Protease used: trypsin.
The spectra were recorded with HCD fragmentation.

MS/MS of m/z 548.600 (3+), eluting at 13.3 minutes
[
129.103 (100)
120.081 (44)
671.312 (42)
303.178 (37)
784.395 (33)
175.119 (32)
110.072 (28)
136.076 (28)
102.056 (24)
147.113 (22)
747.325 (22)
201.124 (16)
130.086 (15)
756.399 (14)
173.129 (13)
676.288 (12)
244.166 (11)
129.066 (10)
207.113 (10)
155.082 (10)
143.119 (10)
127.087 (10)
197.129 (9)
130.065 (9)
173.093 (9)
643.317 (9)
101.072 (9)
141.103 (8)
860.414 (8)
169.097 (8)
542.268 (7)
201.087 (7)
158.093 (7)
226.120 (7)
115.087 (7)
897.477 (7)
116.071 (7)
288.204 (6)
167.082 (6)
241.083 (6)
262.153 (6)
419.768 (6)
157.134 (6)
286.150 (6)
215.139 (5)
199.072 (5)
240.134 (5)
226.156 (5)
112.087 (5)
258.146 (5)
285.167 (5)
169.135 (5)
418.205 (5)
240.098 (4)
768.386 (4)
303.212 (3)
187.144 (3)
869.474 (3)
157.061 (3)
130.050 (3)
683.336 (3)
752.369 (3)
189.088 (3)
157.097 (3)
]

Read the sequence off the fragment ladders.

For precursor m/z 548.600 and charge 3+: neutral mass 1642.778 Da.

The y series goes from the C-terminus, and its starting value is water plus a proton (19.018):
y1 175.119: +156.101 = R
y2 303.178: +128.059 = Q
y3 418.205: +115.027 = a gap consistent with D
y5 676.288: +258.083 = a gap consistent with E + E
y6 747.325: +71.037 = A
y7 860.414: +113.089 = L/I
Final y -> MH+: 783.37 = unidentified residues

Series: b; read from: N-terminus; start: a proton (1.007):
b2 285.167: +284.160 = maybe Q + R; order not shown
b4 542.268: +257.101 = maybe A + W, or C(+57.02) + P, or E + Q; order not shown
b5 671.312: +129.044 = E
b6 784.395: +113.083 = L/I
b7 897.477: +113.082 = L/I

Combined: [gap 284.160][gap 257.101]ELLA[gap 258.083][gap 115.027]QR. These steps give only the mass of each gap. Read L as L or I.

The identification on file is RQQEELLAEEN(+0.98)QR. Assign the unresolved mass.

284.160 = RQ (calculated 284.160)
257.101 = QE (calculated 257.101)
258.083 = EE (calculated 258.085)
115.027 = N(+0.98) (calculated 115.027)
Calculated mass 1642.791 Da; observed 1642.778 Da.

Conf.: 0.90
Annotation:
ion	m/z
imm(Q)	101.072
imm(E)	102.056
imm(R-NH3)	112.087
y1-NH3	158.093
y1	175.119
b3 2+	207.113
b2	285.167
y2-NH3	286.150
y2	303.178
y3	418.205
b4	542.268
a5	643.317
b5	671.312
y5	676.288
y6	747.325
a6	756.399
b6	784.395
y7	860.414
b7	897.477